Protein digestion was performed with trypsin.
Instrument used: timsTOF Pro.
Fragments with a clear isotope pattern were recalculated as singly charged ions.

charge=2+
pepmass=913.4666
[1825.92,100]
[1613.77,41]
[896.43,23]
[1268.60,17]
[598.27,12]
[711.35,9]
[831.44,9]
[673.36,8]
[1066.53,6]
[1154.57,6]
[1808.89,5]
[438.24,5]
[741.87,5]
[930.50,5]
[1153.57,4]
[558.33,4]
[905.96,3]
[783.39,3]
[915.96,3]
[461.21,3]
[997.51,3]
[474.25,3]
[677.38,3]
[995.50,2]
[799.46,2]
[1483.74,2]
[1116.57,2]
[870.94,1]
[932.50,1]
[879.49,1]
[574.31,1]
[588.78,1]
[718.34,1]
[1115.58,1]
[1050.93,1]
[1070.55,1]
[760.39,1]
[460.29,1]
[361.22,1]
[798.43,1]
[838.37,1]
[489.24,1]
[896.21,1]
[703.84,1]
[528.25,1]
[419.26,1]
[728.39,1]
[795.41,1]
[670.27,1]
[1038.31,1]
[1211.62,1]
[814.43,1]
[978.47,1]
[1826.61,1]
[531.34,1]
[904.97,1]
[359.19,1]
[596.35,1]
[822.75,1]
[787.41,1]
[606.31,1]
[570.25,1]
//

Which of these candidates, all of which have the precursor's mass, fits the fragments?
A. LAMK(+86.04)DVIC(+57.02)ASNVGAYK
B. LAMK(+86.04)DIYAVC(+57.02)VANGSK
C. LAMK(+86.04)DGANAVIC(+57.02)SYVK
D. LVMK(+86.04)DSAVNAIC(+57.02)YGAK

Answer: D
Matched b and y ions by option: 1 for A, 1 for B, 0 for C and 16 for D.

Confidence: fairly confident
Assignments: y4 (438.24), y5 +C(+57.02) (598.27), y6 +I (711.35), y8 +NA (896.43), y9 +V (995.50), y10 +A (1066.53), y11 +S (1153.57), y12 +D (1268.60), y13^2 +K(+86.04) (741.87), y14 +M (1613.77), b4 (558.33), b5 +D (673.36), b6 +S (760.39), b7 +A (831.44), b8 +V (930.50), b10 +NA (1115.58), y9-17 (978.47), precursor (1825.92), int MK(+86.04)D (461.21), y11 isotope (1154.57)